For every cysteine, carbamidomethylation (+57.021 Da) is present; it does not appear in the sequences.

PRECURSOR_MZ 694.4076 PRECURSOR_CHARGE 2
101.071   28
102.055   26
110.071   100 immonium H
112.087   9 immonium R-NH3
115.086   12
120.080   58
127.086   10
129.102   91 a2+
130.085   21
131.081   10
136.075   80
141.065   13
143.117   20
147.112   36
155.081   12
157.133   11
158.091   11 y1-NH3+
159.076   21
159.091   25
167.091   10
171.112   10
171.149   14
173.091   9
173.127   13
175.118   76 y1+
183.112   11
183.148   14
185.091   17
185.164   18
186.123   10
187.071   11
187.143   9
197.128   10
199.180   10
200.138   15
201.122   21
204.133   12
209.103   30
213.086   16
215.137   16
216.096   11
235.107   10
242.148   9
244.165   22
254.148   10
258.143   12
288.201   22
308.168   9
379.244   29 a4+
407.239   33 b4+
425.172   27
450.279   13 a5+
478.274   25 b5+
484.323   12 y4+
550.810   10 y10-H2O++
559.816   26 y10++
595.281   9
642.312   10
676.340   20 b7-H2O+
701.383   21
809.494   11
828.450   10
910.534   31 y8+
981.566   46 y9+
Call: VGLHATDPLPLVR
Assignment confidence: very high
Alternatives: none
Modifications: none | Chemical formula: C63H106N18O17 | Theoretical neutral mass: 1386.7983 Da | Error: +1.7 ppm | Intensity explained: 39% | Backbone bonds with an ion: 5 of 12 | Species: Phaeodactylum tricornutum

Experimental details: The sample under study is from Phaeodactylum tricornutum. Recorded for this sample: material: cells. Digest: trypsin. The mass spectrometer was Q Exactive Plus.